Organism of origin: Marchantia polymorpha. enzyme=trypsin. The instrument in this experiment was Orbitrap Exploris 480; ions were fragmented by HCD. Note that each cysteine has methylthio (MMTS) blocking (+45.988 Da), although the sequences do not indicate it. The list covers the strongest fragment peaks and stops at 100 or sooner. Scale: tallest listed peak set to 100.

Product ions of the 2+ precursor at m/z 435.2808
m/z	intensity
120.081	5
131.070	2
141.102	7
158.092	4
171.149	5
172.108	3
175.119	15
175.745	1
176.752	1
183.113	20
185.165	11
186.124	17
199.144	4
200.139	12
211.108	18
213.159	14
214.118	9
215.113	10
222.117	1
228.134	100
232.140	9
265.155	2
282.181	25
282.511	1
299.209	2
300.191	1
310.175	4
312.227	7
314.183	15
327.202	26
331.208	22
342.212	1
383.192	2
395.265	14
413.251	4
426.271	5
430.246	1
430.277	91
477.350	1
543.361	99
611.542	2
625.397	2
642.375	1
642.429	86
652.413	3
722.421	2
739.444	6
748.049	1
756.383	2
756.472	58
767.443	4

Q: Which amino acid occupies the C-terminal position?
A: R, that is, arginine.

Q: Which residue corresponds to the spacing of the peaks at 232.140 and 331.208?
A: With a residue mass of 99.068, valine (V) matches the gap of 99.068.

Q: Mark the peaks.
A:
- 175.12: y1 +R
- 232.14: y2 +G
- 331.21: y3 +V
- 430.28: y4 +V
- 543.36: y5 +I
- 642.43: y6 +V
- 756.47: y7 +N
- 228.13: b2 +IN
- 327.20: b3 +V
- 158.09: y1-17
- 215.11: y2-17
- 314.18: y3-17
- 413.25: y4-17
- 625.40: y6-17
- 739.44: y7-17
- 211.11: b2-17
- 310.18: b3-17
- 200.14: a2
- 299.21: a3
- 171.15: int(VV-28)
- 185.17: int(VI-28)
- 186.12: int(NV-28)
- 199.14: int(VV)
- 213.16: int(VI)
- 214.12: int(NV)
- 312.23: int(VIV)
- 426.27: int(NVIV)

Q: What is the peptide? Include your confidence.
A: INVIVVGR
Reliability: 99%
Alternatives: none in contention

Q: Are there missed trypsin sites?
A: Missed cleavages: none.